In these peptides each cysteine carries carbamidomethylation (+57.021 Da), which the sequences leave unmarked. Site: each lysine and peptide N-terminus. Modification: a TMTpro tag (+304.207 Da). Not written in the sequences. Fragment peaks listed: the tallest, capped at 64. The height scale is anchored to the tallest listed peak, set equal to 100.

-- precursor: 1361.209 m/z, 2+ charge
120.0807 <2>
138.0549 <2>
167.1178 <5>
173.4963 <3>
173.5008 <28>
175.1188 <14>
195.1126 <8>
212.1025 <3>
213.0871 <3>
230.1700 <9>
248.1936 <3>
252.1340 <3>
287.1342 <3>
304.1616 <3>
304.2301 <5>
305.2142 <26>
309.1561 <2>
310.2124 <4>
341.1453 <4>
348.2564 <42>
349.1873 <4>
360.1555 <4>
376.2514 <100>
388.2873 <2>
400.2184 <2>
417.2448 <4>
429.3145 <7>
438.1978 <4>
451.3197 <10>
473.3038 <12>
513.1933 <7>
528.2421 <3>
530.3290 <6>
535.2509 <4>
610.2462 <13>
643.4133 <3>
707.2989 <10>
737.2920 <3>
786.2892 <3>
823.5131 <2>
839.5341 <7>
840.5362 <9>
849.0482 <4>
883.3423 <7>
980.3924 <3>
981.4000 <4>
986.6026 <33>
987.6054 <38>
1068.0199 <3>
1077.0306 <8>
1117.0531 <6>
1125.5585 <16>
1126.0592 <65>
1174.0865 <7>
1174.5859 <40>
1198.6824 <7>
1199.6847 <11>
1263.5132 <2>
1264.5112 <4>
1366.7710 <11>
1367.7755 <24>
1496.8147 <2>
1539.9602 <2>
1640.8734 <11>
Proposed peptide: APPPGGEGDGSEPAPDFPVLLLER
Match probability: 0.90
Modifications: only the fixed ones | Monoisotopic mass: 2720.3982 Da | Intensity explained: 51% | Bonds covered: 11 of 23 | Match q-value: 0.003 | Protein: Phosphatidylinositol 3-kinase regulatory subunit beta (Pik3r2, Q63788) | Taxon: Rattus norvegicus
Matched peaks:
- y1+, 175.12
- y2+, 304.16
- y3+, 417.24
- y4+, 530.33
- y5+, 643.41
- y7+, 839.53
- y8+, 986.60
- y10+, 1198.68
- y12+, 1366.77
- b1+, 376.25
- b2+, 473.30
- y2-NH3+, 287.13
- y3-NH3+, 400.22
- y21-NH3++, 1068.02
- a1+, 348.26
- int PGG, 212.10
- int PPG, 252.13
- int PPGG, 309.16
- int PVL, 310.21
- int PGGE, 341.15
- int PPPG, 349.19
- int PDF, 360.16
- int PPGGE, 438.20
- int PGGEGD, 513.19
- int PAPDF, 528.24
- int PPPGGE, 535.25
- F immonium, 120.08
- tag ion, 305.21
- y8+ isotope, 987.61

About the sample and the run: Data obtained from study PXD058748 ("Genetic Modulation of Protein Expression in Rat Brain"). Organism(s): Rattus norvegicus. The sample: material: whole brain. Digestion was done with trypsin. Which instrument and fragmentation? Orbitrap Fusion and HCD.